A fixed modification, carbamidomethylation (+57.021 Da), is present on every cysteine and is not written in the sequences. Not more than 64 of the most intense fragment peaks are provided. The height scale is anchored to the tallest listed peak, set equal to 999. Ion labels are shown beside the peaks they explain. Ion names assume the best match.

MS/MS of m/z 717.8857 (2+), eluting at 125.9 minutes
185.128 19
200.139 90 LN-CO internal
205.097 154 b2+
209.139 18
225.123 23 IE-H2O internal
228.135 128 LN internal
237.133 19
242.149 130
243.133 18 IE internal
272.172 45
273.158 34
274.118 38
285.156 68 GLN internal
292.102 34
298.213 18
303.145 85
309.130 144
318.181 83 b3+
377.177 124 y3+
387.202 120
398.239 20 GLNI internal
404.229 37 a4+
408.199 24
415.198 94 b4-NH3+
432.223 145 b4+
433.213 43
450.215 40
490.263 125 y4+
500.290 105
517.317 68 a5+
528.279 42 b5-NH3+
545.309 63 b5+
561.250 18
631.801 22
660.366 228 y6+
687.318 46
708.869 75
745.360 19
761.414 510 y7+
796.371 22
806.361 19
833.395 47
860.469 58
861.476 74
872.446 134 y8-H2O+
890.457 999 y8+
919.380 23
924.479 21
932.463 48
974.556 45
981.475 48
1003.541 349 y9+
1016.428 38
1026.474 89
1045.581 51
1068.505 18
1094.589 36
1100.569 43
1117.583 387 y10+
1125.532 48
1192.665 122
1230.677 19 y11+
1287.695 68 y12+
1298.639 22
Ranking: {"FGLNIETGLLSDR": 0.99}
Elemental formula: C63H103N17O21
Matched intensity: 67%
Bonds covered: 9 of 12
Source protein: DNA damage-binding protein 1 (DDB1, Q16531)
Protein positions: 614-626
Organism: Homo sapiens
Residues the ladder does not order: G8-L9, S11-R13

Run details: organism=Homo sapiens. The sample: run type: fraction series; material: cell lysate tryptic digest; method: 2D SCX-RP UHPLC-MS/MS, long gradients; fraction: SCX 20 mM salt step. These are HCD spectra.